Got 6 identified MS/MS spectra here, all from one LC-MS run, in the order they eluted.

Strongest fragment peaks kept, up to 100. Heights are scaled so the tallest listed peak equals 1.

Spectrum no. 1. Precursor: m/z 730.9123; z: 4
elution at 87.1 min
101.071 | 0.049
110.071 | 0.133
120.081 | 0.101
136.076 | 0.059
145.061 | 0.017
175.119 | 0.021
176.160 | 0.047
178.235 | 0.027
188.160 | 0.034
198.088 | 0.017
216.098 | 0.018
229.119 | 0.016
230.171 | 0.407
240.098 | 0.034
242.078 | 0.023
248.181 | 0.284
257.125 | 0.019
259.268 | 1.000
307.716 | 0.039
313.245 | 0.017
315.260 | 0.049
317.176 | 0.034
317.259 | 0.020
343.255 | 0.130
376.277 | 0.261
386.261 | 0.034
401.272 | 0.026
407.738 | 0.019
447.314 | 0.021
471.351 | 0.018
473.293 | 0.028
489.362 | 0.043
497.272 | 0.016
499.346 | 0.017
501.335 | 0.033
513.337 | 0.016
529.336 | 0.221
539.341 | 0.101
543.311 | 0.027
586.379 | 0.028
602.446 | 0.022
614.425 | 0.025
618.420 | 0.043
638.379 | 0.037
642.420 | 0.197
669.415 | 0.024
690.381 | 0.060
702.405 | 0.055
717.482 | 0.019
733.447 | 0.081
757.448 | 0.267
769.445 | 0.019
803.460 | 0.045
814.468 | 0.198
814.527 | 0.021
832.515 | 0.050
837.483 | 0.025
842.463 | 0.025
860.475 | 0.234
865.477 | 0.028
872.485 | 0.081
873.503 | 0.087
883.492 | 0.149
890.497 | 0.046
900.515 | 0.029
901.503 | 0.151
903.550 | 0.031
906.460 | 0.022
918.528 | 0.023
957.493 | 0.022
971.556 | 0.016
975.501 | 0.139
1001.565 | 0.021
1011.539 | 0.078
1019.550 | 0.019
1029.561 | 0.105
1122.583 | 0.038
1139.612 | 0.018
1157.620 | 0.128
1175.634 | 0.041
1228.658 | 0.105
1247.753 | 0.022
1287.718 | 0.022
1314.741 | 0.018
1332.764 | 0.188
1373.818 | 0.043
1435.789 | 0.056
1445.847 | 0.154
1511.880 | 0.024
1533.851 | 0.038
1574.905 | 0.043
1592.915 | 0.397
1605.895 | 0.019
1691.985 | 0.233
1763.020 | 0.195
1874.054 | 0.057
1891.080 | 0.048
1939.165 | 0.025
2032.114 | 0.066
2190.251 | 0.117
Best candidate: (+229.16)-LWIDGSQQAVFLK(+229.16)DGTYYK(+229.16) selected as M+1
P(correct): 99%
Labelled peaks:
Imm-Q	101.07
Imm-F	120.08
Imm-Y	136.08
internal GS	145.06
internal SQ-H2O	198.09
internal SQ	216.10
internal ID	229.12
whole tag	230.17
internal QQ	257.13
a1+	315.26
b1+	343.26
y1+	376.28
internal LK(+229.16)	471.35
internal K(+229.16)D	473.29
b2+	529.34
y2+	539.34
internal LK(+229.16)D	586.38
a3+	614.43
internal FLK(+229.16)	618.42
b3+	642.42
y3+	702.41
internal FLK(+229.16)D	733.45
b4+	757.45
y4+	803.46
b5+	814.47
y10-H2O++	837.48
y5-H2O+	842.46
y5+	860.48
y11-NH3++	873.50
b6-H2O+	883.49
b6+	901.50
y6-H2O+	957.49
y6+	975.50
y13-NH3++	1001.57
b7+	1029.56
y16++	1139.61
b8+	1157.62
b9+	1228.66
y7-H2O+	1314.74
y7+	1332.76
y8+	1445.85
y9-H2O+	1574.91
y9+	1592.92
y10+	1691.99
y11+	1763.02
y12-NH3+	1874.05
y12+	1891.08

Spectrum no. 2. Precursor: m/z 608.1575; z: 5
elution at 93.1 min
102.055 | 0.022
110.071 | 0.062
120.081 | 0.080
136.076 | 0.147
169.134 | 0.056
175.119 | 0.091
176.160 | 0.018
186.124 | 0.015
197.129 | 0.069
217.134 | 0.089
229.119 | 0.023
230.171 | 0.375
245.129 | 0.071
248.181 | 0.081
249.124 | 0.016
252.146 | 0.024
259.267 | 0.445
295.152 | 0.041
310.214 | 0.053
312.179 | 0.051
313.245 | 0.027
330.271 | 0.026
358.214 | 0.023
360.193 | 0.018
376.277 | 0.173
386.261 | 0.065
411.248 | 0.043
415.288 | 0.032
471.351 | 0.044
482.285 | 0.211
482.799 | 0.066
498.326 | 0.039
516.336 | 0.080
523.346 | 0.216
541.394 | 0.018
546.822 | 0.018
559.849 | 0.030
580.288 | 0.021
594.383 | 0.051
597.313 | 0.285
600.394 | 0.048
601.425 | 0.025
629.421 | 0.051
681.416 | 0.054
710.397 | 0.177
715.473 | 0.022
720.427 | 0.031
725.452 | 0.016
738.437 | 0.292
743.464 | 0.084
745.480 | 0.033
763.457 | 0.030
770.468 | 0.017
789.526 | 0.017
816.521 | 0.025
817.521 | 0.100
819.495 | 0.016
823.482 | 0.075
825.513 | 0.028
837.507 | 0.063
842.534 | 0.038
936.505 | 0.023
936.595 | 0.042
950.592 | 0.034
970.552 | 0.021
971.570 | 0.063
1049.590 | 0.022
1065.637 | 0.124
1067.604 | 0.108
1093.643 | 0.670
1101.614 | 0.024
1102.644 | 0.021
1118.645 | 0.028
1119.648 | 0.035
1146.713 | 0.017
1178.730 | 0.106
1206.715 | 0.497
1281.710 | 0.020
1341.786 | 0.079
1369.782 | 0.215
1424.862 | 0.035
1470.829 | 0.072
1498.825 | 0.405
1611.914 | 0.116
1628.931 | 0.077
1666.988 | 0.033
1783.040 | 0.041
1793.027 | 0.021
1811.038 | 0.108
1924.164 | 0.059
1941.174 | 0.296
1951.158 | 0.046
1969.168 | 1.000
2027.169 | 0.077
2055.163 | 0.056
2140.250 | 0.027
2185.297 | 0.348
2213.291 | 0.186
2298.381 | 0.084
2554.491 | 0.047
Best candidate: (+229.16)-ETK(+229.16)FELYELK(+229.16)PFIIDAVHR selected as M+1
P(correct): 99%
Labelled peaks:
Imm-E	102.06
Imm-H	110.07
Imm-F	120.08
Imm-Y	136.08
y1+	175.12
internal PF-CO	217.13
internal ID	229.12
whole tag	230.17
internal PF	245.13
y2-NH3+	295.15
y2+	312.18
internal PFI	358.21
y3+	411.25
internal LK(+229.16)	471.35
y4+	482.29
b4++	482.80
y5-NH3+	580.29
y5+	597.31
internal ELK(+229.16)	600.39
y6+	710.40
internal LK(+229.16)PF	715.47
b12+++	738.44
internal YELK(+229.16)	763.46
a3+	789.53
b3+	817.52
y7+	823.48
y8+	970.55
y9-H2O+	1049.59
a5+	1065.64
y9+	1067.60
b5+	1093.64
y16-NH3++	1101.61
a6+	1178.73
b6+	1206.72
a7+	1341.79
b7+	1369.78
y10+	1424.86
a8+	1470.83
b8+	1498.83
b9+	1611.91
y12+	1666.99
a10+	1941.17
b10-H2O+	1951.16
b10+	1969.17
y15-NH3+	2055.16
a12+	2185.30
b12+	2213.29
b15+	2554.49

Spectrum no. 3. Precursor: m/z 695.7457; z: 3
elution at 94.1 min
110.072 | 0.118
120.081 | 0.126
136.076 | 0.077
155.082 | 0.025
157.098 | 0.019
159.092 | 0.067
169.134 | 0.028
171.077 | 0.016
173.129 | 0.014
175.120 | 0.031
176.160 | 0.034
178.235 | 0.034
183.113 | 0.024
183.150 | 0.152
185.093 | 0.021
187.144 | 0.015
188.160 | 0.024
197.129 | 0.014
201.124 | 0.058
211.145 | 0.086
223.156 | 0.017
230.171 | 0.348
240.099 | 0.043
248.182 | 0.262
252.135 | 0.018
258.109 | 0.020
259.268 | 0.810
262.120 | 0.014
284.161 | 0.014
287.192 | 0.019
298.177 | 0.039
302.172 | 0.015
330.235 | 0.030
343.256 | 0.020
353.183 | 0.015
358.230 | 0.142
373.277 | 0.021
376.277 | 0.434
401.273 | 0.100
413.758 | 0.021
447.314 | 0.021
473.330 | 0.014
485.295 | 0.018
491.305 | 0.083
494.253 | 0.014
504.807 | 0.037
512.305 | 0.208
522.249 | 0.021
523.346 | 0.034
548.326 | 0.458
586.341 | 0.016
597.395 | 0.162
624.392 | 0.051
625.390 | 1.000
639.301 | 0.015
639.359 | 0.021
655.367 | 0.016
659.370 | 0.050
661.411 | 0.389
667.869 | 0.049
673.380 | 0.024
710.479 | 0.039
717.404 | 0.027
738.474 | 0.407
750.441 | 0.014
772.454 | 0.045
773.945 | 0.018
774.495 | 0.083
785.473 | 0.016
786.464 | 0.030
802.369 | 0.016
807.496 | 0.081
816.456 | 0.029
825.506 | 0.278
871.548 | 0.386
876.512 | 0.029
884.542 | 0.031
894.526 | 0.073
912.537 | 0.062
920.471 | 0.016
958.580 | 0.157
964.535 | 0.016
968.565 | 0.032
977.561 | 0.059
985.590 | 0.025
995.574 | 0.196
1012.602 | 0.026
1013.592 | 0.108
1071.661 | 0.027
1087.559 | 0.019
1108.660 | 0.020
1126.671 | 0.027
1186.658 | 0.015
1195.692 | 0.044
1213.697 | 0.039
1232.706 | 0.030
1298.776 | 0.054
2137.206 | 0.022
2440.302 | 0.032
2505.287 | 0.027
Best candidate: (+229.16)-GAPGLISSTLSPILGDK(+229.16) selected as M+1
P(correct): 90%
Labelled peaks:
internal PG	155.08
internal SP-CO	157.10
internal IS-CO	173.13
internal IS-H2O	183.11
internal PI-CO	183.15
internal SP	185.09
internal IS	201.12
internal PI	211.15
whole tag	230.17
internal STL-H2O	284.16
b1+	287.19
internal LSP	298.18
internal STL	302.17
a2+	330.24
b2+	358.23
y1+	376.28
y2+	491.31
b4+	512.31
y3+	548.33
a5+	597.40
b5+	625.39
y4+	661.41
a6+	710.48
b6+	738.47
y5+	774.50
b7-H2O+	807.50
b7+	825.51
y6+	871.55
a8+	884.54
b8-H2O+	894.53
b8+	912.54
y7+	958.58
a9+	985.59
b9-H2O+	995.57
b9+	1013.59
y8+	1071.66
b10-H2O+	1108.66
b10+	1126.67
b11-H2O+	1195.69
b11+	1213.70

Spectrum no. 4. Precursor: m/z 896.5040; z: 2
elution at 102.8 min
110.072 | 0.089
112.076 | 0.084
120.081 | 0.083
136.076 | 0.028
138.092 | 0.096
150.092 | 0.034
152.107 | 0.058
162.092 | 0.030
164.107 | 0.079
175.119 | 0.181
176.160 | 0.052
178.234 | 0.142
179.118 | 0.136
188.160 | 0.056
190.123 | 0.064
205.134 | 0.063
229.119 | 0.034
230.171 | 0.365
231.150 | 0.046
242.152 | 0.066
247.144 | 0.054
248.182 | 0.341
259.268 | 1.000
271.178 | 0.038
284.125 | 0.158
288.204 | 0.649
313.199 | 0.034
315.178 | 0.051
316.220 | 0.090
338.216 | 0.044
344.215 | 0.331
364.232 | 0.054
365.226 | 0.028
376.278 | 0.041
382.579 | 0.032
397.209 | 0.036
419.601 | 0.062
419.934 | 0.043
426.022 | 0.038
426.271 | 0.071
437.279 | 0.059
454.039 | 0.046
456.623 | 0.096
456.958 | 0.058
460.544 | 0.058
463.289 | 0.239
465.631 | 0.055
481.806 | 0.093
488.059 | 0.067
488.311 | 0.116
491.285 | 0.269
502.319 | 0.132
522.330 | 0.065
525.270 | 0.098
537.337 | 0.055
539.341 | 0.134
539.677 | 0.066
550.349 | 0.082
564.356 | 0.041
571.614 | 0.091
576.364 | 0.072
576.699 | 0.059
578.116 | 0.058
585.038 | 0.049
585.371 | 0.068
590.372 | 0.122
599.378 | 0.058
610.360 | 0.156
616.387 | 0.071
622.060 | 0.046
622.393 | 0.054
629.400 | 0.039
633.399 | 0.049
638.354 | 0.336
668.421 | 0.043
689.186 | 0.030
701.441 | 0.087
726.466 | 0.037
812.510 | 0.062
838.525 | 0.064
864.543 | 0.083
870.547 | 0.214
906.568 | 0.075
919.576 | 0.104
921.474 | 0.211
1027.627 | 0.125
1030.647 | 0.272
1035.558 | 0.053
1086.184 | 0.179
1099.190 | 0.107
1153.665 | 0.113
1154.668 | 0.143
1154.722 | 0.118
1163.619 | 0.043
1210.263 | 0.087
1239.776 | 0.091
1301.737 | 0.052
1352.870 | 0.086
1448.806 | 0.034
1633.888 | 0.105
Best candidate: (+229.16)-NFFPADLQLIDLR selected as M+1
P(correct): 99%
Labelled peaks:
Imm-F	120.08
y1+	175.12
whole tag	230.17
y2-NH3+	271.18
internal PAD	284.13
y2+	288.20
a1+	316.22
b1+	344.22
internal PADL	397.21
a2+	463.29
b2+	491.29
internal PADLQ	525.27
a3+	610.36
y5+	629.40
b3+	638.35
y7+	870.55
b6+	921.47
y10+	1153.67
y10+ M+1	1154.67

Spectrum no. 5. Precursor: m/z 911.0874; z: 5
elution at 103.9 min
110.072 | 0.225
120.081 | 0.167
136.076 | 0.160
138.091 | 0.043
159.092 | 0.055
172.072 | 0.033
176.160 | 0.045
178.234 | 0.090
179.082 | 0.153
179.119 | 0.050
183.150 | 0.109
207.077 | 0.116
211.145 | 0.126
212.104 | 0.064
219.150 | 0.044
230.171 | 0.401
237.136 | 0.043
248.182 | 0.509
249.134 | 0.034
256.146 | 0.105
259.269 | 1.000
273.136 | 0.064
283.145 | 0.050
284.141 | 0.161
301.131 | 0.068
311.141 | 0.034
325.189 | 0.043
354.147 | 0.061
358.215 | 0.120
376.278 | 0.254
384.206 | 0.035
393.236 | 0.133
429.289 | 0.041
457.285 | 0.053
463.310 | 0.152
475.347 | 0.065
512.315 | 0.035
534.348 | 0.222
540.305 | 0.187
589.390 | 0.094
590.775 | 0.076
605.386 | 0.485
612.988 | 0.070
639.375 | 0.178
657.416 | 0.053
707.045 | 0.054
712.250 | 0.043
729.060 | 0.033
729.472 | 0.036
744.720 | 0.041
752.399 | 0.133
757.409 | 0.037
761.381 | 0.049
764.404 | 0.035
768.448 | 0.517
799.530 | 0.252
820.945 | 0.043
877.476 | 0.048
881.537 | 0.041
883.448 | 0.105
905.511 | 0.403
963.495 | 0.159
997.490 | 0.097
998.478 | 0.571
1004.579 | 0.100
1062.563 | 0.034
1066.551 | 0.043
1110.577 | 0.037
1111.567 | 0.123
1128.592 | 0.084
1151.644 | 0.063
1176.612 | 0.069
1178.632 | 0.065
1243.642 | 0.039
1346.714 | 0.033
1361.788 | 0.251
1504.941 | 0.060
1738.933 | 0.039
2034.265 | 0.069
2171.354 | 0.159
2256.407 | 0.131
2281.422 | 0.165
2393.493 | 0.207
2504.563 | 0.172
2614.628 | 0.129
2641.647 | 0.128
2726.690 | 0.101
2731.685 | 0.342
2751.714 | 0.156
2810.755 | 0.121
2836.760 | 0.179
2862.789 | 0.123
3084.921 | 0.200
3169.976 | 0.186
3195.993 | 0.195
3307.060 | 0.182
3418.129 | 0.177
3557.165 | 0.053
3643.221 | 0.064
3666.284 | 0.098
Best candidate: (+229.16)-YFVEN(+0.98)DIK(+229.16)GNVINMSSVHERIPWPLFVHYAASK(+229.16) selected as M+2
P(correct): 85%
Labelled peaks:
Imm-H	110.07
Imm-F	120.08
Imm-Y	136.08
Imm-W	159.09
whole tag	230.17
internal PLF	358.22
y1+	376.28
internal FVH	384.21
b1+	393.24
internal PLFV	457.29
y2+	463.31
a2+	512.32
y3+	534.35
b2+	540.31
y4+	605.39
b3+	639.38
internal PLFVHY	757.41
y5+	768.45
b5+	883.45
y6+	905.51
b6+	998.48
y7+	1004.58
b7+	1111.57
y8+	1151.64
y10+	1361.79

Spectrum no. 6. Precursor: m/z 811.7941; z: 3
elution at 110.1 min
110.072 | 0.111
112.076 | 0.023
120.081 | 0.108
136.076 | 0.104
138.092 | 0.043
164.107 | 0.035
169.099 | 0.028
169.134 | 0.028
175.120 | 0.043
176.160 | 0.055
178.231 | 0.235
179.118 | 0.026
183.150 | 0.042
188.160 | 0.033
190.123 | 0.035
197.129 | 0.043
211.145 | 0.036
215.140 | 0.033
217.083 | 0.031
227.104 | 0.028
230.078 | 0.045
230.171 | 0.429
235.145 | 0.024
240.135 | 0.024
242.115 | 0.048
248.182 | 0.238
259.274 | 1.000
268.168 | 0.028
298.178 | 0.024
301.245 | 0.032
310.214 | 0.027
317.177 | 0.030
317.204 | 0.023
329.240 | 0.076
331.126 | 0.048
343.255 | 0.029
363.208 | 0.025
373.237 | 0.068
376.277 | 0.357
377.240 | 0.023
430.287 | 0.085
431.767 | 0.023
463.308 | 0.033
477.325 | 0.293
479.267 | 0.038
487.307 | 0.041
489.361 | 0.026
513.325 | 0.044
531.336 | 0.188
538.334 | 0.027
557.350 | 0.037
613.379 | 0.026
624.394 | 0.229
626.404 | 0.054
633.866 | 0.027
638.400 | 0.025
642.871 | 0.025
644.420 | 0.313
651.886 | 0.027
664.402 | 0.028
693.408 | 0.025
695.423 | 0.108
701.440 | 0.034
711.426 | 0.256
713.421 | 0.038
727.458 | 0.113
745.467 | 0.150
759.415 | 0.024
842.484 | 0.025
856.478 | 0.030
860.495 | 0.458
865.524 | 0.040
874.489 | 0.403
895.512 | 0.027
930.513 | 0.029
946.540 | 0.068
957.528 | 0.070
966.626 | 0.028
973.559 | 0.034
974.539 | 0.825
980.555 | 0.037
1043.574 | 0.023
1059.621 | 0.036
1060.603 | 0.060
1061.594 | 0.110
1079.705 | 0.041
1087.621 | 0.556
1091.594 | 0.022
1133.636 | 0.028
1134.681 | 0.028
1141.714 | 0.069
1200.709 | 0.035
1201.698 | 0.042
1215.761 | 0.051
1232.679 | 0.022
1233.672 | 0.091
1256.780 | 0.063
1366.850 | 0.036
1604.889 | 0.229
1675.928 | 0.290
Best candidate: (+229.16)-SLTLTDNLLTASVYSFTK(+229.16) selected as M+1
P(correct): 99%
Labelled peaks:
Imm-F	120.08
Imm-Y	136.08
internal LT-H2O	197.13
internal LT	215.14
internal TD	217.08
internal DN	230.08
whole tag	230.17
b1+	317.20
internal TDN	331.13
y1+	376.28
b2+	430.29
y2+	477.33
b3-H2O+	513.33
b3+	531.34
y3+	624.39
b4-H2O+	626.40
b4+	644.42
y4+	711.43
b5-H2O+	727.46
b5+	745.47
b6-H2O+	842.48
y5-H2O+	856.48
b6+	860.50
y5+	874.49
a7+	946.54
y6+	973.56
b7+	974.54
y7-NH3+	1043.57
b8+	1087.62
b9+	1200.71
y9+	1232.68
y9+ M+1	1233.67

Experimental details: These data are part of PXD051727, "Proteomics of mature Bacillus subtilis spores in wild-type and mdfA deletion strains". Taxon: Bacillus subtilis PY79. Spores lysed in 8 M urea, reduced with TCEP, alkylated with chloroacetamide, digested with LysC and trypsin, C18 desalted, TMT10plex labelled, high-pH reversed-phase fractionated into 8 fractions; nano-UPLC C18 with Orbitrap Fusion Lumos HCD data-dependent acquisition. The sample: strain: PY79; material: mature spores; extract: high pH reversed-phase peptide fraction; fraction: 7. Digest: trypsin.